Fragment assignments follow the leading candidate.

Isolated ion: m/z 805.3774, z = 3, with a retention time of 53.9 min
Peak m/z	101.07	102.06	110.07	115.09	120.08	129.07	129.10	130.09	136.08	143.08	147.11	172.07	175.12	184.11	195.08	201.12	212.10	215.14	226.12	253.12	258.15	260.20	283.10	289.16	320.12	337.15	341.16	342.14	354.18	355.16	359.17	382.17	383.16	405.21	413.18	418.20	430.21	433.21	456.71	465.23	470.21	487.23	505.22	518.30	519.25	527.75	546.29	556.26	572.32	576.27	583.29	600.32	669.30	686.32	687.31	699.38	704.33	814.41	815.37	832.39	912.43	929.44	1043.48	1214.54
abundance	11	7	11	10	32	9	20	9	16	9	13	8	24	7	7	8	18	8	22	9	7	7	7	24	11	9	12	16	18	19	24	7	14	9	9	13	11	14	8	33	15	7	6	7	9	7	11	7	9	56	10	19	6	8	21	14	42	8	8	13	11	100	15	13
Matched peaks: y1 = 175.12; y2 = 289.16; y3 = 418.20; y5 = 576.27; y6 = 704.33; y7 = 832.39; y8 = 929.44; y8++ = 465.23; y9 = 1043.48; y11 = 1214.54; b2 = 212.10; b3 = 359.17; b4 = 430.21; b5 = 487.23; b6 = 600.32; b7 = 699.38; b8 = 814.41; y6-H2O = 686.32; y6-NH3 = 687.31; y7-NH3 = 815.37; y8-NH3++ = 456.71; b2-NH3 = 195.08; b3-H2O = 341.16; b3-NH3 = 342.14; b4-NH3 = 413.18; b5-NH3 = 470.21; b6-NH3 = 583.29; a2 = 184.11; a6 = 572.32; int AG = 129.07; int GN = 172.07; int PQ = 226.12; int PQQ = 354.18; imm(Q) = 101.07; imm(E) = 102.06; imm(F) = 120.08
Top candidate: NPFAGLVDGGGSGAGNNPQQGTENR
Confidence: 99%
PTMs: none | Molecular formula: C98H152N34O38 | Theoretical neutral mass: 2413.1007 Da | Share of listed intensity explained: 70% | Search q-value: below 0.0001 | Protein match: Ubiquilin-like protein (Ubqn, Q9VWD9) | Location: 247-271 | Residues whose order the peaks leave open: N1-P2, G9-A14, G15-N16, G21-T22

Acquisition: Taxonomy: Drosophila melanogaster. The proteins were cleaved with trypsin. The spectra come from Q Exactive, and fragmentation was by HCD.